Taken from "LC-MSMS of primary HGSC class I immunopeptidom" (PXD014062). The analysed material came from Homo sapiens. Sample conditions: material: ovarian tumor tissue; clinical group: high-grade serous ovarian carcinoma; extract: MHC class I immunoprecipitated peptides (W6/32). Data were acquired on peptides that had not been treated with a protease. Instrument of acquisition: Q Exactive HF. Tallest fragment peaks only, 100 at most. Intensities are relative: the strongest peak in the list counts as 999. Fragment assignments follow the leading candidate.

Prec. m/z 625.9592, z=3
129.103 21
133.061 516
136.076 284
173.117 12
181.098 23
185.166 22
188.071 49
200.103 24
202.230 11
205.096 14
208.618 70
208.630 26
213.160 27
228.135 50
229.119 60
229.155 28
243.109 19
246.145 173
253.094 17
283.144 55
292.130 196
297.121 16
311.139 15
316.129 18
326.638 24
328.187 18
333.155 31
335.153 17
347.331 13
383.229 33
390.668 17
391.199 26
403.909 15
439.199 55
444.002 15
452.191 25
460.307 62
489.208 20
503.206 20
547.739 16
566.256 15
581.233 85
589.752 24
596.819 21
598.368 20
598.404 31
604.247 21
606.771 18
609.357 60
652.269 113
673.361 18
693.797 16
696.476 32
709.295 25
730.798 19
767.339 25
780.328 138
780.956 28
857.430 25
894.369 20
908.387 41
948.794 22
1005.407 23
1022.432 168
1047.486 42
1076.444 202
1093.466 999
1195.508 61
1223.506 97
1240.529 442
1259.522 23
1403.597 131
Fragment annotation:
133.061 → y1
246.145 → y2
200.103 → b2
452.191 → b4
581.233 → b5
652.269 → b6
326.638 → b6²⁺
780.328 → b7
390.668 → b7²⁺
908.387 → b8
1022.432 → b9
1093.466 → b10
1240.529 → b11
1403.597 → b12
228.135 → y2-H2O
229.119 → y2-NH3
328.187 → y3-NH3
1005.407 → b9-NH3
503.206 → b9-NH3²⁺
1076.444 → b10-NH3
1223.506 → b11-NH3
185.166 → internal-VL-CO
213.160 → internal-VL
243.109 → internal-QN
253.094 → internal-HD
283.144 → internal-FY-CO
292.130 → internal-YQ
311.139 → internal-FY
333.155 → internal-NAF
391.199 → internal-YQV
439.199 → internal-FYQ
136.076 → Y immonium
Hits:
1. AQHDEAQQNAFYQVLN	99%
Chemical formula: C81H118N24O28
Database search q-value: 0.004
From protein: Immunoglobulin G-binding protein A (spa, P38507)
Measured neutral mass: 1874.856 Da
Order not shown by the fragments: A1-Q2, H3-D4, Q13-V14